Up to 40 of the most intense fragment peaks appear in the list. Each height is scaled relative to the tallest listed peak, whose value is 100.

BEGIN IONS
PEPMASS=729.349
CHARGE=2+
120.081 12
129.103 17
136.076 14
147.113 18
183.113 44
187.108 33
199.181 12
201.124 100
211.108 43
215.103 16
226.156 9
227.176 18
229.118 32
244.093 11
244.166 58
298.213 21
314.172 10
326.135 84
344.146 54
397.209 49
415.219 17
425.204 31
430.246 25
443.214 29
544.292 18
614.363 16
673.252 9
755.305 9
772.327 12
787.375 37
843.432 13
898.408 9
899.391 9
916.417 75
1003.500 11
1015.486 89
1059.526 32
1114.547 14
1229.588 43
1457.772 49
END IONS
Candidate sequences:
1) EVDVVENENWPK (confidence 99%)
Bond coverage: 9 of 11
Species: Sordaria macrospora
Observed mass: 1456.683 Da
Fragment ions:
- 147.113: y1 +K
- 244.166: y2 +P
- 430.246: y3 +W
- 544.292: y4 +N
- 787.375: y6 +NE
- 916.417: y7 +E
- 1015.486: y8 +V
- 1114.547: y9 +V
- 1229.588: y10 +D
- 229.118: b2 +EV
- 344.146: b3 +D
- 443.214: b4 +V
- 129.103: y1-H2O
- 226.156: y2-H2O
- 898.408: y7-H2O
- 899.391: y7-NH3
- 211.108: b2-H2O
- 326.135: b3-H2O
- 425.204: b4-H2O
- 201.124: a2
- 415.219: a4
- 187.108: internal VD-CO
- 215.103: internal VD
- 244.093: internal EN
- 314.172: internal VDV

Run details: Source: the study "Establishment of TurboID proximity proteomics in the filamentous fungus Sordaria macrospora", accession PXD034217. Sample source (organism): Sordaria macrospora. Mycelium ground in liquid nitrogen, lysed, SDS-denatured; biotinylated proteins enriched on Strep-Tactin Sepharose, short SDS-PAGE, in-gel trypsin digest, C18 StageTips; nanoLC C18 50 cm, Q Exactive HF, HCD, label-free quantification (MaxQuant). Conditions of this sample: material: mycelium; medium: Sordaria Westergaard's medium with 50 nM biotin and 40 mg/L arginine; time: 4 days growth; treatment: biotin boost 10 µM, 30 min; extract: biotin affinity purification (Strep-Tactin). The proteins had been digested by trypsin. These spectra were measured on Q Exactive HF. Where isotope peaks gave a fragment's charge, it was converted to its singly charged m/z.